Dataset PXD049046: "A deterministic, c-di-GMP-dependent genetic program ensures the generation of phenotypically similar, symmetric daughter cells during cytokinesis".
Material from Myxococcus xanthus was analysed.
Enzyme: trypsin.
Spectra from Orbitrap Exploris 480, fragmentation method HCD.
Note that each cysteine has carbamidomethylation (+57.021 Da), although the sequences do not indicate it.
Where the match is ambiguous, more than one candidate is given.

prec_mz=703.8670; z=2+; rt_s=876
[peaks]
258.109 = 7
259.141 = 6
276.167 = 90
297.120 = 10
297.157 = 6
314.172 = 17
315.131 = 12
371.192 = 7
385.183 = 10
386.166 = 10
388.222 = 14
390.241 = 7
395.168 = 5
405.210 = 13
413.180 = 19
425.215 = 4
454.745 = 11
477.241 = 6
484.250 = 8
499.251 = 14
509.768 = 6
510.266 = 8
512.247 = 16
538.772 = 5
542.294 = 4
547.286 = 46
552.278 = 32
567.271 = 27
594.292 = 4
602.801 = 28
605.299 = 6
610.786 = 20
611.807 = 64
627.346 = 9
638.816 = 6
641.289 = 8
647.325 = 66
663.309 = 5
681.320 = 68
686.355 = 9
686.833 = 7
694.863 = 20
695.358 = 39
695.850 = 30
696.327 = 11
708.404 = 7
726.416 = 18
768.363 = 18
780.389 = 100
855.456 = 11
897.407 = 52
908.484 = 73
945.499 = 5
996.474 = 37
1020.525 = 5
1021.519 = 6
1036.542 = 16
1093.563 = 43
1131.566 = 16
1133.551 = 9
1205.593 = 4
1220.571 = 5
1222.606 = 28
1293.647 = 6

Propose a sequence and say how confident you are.
1) LAEGQKVEFETR (confidence 0.99)

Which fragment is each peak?
AEG internal at 258.109 | y2-NH3 at 259.141 | y2 at 276.167 | EGQ-H2O internal at 297.120 | b3 at 314.172 | EGQ internal at 315.131 | b4 at 371.192 | AEGQ internal at 386.166 | y3 at 405.210 | y7++ at 454.745 | b5 at 499.251 | y8-H2O++ at 509.768 | y8-NH3++ at 510.266 | y9-NH3++ at 538.772 | y9++ at 547.286 | y4 at 552.278 | y10-H2O++ at 602.801 | y10++ at 611.807 | b6 at 627.346 | y11-NH3++ at 638.816 | y11++ at 647.325 | y5-H2O at 663.309 | y5 at 681.320 | parent-H2O++ at 694.863 | parent-NH3++ at 695.358 | b7-H2O at 708.404 | b7 at 726.416 | y6 at 780.389 | b8 at 855.456 | y7 at 908.484 | y8 at 1036.542 | y9 at 1093.563 | b10 at 1131.566 | y10 at 1222.606 | y11 at 1293.647

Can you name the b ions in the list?
b3, b4, b5, b6, b7, b8 and b10.

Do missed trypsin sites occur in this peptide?
No cut occurred after K6, so the count is 1.

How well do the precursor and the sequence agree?
The theoretical m/z is 703.8673, which gives an error of -0.5 ppm.